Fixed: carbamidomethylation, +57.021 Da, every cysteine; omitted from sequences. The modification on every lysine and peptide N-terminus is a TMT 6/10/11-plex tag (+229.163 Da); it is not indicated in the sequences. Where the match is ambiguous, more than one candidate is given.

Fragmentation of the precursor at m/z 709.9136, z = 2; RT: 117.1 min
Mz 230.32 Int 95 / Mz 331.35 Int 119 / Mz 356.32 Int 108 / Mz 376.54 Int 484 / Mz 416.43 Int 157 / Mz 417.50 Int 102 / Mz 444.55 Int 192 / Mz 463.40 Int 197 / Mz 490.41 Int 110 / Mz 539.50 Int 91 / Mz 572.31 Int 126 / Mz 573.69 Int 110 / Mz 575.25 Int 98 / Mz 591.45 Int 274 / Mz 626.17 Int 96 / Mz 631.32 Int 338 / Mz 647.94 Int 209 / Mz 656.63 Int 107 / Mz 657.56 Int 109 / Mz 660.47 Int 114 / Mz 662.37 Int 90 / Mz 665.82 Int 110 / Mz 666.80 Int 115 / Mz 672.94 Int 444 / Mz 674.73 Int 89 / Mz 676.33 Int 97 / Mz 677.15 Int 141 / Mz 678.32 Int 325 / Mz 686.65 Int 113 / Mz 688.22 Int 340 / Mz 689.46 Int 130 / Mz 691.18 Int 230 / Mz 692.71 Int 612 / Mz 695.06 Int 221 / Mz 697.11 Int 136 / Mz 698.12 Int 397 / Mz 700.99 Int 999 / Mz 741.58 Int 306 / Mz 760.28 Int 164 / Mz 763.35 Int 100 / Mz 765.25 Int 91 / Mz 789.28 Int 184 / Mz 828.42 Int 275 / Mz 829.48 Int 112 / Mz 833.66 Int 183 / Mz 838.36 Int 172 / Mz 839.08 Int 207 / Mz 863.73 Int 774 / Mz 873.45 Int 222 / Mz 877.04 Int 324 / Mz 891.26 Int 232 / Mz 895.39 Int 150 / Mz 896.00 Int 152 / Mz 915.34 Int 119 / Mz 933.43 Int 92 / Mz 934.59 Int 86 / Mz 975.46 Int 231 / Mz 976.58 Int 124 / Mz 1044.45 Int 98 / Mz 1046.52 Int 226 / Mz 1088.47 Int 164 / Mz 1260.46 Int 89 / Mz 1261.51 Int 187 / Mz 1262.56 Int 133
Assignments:
741.58  y_7
828.42  y_8 +S
975.46  y_9 +F
1088.47  y_10 +L
331.35  b_1 +T
591.45  b_3 +LF
678.32  b_4 +S
933.43  b_7 +PSA
1046.52  b_8 +L
660.47  b_4-H2O
915.34  b_7-H2O
416.43  a_2
700.99  precursor-H2O 2+
829.48  y_8 13C
976.58  y_9 13C
ID: TLFSPSALPTR
ID confidence: very strong, 99%
Mods: only the fixed ones
Molecular formula: C62[13C]4H108N15[15N]O18
Calculated mass: 1417.8132 Da
Precursor mass error: -0.4 ppm
Matched intensity: 28%
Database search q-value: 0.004
Protein: Cationic amino acid transporter 2 (Slc7a2, P18581)
Order taken from the database: P5-A7, P9-R11

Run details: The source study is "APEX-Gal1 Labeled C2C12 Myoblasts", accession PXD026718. The origin of the sample is Mus musculus. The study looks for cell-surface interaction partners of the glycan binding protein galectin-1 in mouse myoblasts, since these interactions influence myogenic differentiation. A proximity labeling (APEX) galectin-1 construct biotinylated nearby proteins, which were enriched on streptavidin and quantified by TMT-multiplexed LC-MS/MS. Experimental condition: strain: C2C12; material: myoblast cells; treatment: APEX-galectin-1 proximity labeling; extract: streptavidin enrichment of biotinylated proteins. The peptides result from digestion with trypsin. The spectra come from Orbitrap Fusion, and fragmentation was by CID. Fragments were measured at unit resolution, so match them within 0.5 m/z.